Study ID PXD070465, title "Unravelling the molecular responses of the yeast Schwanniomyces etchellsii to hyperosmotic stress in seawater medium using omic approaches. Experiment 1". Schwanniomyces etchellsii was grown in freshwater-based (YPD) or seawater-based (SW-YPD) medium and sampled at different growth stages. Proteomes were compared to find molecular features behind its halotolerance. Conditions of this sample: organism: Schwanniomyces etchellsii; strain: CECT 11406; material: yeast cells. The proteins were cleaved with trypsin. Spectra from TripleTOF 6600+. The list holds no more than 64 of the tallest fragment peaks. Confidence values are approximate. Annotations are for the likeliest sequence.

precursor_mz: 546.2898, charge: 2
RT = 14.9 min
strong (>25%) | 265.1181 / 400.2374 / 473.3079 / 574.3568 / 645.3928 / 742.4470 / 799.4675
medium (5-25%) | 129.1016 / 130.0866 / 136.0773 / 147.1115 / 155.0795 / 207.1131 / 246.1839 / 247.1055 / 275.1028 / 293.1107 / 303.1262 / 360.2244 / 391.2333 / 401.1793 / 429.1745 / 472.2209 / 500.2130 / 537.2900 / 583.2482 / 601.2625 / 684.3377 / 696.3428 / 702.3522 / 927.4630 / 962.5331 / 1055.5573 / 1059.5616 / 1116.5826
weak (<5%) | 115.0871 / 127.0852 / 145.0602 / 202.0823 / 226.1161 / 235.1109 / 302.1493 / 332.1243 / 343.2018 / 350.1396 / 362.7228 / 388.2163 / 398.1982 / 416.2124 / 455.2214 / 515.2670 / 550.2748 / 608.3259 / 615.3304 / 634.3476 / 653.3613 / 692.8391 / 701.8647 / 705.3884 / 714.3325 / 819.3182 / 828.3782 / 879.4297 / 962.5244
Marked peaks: {"129.1016": "y1-H2O", "130.0866": "y1-NH3", "136.0773": "Imm-Y", "147.1115": "y1", "246.1839": "y2", "265.1181": "a2", "275.1028": "b2-H2O", "293.1107": "b2", "332.1243": "b3-H2O", "343.2018": "y3-NH3", "360.2244": "y3", "362.7228": "y7-H2O++", "391.2333": "y8-H2O++", "400.2374": "y8++", "429.1745": "b4-H2O", "473.3079": "y4", "500.2130": "b5-H2O", "537.2900": "parent-H2O++", "574.3568": "y5", "601.2625": "b6-H2O", "645.3928": "y6", "742.4470": "y7", "799.4675": "y8", "927.4630": "b9-H2O", "962.5331": "y9"}
Possible sequences: {"EYGPATLNVK": 0.99}
Mods: none
Error: -0.8 ppm
Explained intensity: 72%
Cleavages seen: 9 of 9